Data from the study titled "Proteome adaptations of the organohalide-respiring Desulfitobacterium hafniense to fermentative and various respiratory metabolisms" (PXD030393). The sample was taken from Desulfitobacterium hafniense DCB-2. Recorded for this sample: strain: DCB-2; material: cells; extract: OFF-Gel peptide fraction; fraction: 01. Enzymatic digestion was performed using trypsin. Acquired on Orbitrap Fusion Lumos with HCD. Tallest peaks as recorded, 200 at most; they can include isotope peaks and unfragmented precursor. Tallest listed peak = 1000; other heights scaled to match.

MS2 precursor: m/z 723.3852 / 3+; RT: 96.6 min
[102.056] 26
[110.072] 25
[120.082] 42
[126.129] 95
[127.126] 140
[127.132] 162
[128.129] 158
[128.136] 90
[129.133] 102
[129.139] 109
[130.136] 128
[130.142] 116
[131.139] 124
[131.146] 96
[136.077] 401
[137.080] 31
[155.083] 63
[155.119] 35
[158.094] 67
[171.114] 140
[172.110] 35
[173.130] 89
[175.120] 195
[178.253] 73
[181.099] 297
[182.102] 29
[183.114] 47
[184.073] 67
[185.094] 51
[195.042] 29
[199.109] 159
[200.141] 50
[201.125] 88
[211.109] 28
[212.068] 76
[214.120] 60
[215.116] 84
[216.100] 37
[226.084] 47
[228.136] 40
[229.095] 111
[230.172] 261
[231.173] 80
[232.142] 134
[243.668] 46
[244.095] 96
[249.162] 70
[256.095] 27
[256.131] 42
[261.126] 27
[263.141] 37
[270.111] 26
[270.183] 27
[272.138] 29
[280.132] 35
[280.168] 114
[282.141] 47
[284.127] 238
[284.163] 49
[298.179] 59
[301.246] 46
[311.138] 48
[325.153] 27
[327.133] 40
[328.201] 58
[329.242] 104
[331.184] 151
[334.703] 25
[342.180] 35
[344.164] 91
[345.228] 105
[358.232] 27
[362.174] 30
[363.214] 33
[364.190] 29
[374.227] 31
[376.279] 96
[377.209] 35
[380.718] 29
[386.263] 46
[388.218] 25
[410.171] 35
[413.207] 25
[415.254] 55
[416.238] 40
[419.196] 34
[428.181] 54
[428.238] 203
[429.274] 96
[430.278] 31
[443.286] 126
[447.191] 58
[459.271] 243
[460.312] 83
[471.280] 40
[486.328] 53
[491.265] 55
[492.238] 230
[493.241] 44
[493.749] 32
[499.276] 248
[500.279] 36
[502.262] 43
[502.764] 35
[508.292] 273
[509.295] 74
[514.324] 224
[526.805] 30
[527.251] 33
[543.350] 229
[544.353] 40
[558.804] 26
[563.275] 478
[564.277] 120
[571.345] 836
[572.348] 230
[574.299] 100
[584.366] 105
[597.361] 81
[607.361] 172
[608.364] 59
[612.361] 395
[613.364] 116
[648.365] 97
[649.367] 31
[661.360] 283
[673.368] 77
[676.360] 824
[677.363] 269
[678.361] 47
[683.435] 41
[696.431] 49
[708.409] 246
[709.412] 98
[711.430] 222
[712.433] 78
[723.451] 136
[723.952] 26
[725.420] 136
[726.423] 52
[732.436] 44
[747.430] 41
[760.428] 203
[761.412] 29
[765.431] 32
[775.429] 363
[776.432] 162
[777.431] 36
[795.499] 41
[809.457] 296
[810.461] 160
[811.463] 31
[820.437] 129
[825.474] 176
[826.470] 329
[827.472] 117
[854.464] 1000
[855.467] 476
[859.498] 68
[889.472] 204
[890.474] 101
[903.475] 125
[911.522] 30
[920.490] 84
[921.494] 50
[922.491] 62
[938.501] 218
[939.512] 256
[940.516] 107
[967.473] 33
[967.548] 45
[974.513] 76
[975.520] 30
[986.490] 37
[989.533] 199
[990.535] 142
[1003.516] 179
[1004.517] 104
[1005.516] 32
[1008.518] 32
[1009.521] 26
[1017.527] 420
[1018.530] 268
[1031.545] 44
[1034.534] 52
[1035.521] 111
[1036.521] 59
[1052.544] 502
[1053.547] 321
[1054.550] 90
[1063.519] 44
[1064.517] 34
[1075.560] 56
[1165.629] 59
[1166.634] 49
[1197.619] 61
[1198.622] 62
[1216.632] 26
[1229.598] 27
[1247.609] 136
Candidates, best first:
- (tmt)-M(ox)DALVNNLNETTVYLGR [99%]
Elemental formula: C90[13C]4H155N24[15N]O31S
Precursor error: +8.8 ppm
From protein: Chemotaxis protein CheA (Dhaf_4155, B8FTS1)
Location: 375-391
Measured neutral mass: 2167.134 Da
Order taken from the database: none
Annotation: 102.056 = imm(E), 126.129 = tag reporter, 127.126 = tag reporter, 127.132 = tag reporter, 128.129 = tag reporter, 128.136 = tag reporter, 129.133 = tag reporter, 129.139 = tag reporter, 130.136 = tag reporter, 130.142 = tag reporter, 131.139 = tag reporter, 131.146 = tag reporter, 136.077 = imm(Y), 137.080 = imm(Y) isotope, 158.094 = y1-NH3, 175.120 = y1, 215.116 = y2-NH3, 230.172 = intact tag, 231.173 = intact tag isotope, 232.142 = y2, 328.201 = y3-NH3, 342.180 = internal NNL, 345.228 = y3, 364.190 = internal TVY, 377.209 = b1, 428.238 = b2-CH4SO, 491.265 = y4-NH3, 492.238 = b2, 493.241 = b2 isotope, 499.276 = b3-CH4SO, 500.279 = b3-CH4SO isotope, 508.292 = y4, 509.295 = y4 isotope, 563.275 = b3, 564.277 = b3 isotope, 607.361 = y5, 608.364 = y5 isotope, 612.361 = b4-CH4SO, 613.364 = b4-CH4SO isotope, 648.365 = a4, 649.367 = a4 isotope, 676.360 = b4, 677.363 = b4 isotope, 678.361 = b4 2nd isotope, 708.409 = y6, 709.412 = y6 isotope, 711.430 = b5-CH4SO, 712.433 = b5-CH4SO isotope, 747.430 = a5, 775.429 = b5, 776.432 = b5 isotope, 777.431 = b5 2nd isotope, 809.457 = y7, 810.461 = y7 isotope, 811.463 = y7 2nd isotope, 825.474 = b6-CH4SO, 889.472 = b6, 890.474 = b6 isotope, 920.490 = y8-H2O, 921.494 = y8-H2O isotope, 938.501 = y8, 939.512 = b7-CH4SO, 940.516 = b7-CH4SO isotope, 975.520 = a7, 986.490 = b7-NH3, 1003.516 = b7, 1004.517 = b7 isotope, 1005.516 = b7 2nd isotope, 1034.534 = y9-H2O, 1035.521 = y9-NH3, 1036.521 = y9-NH3 isotope, 1052.544 = y9, 1053.547 = y9 isotope, 1054.550 = y9 2nd isotope, 1165.629 = y10, 1166.634 = y10 isotope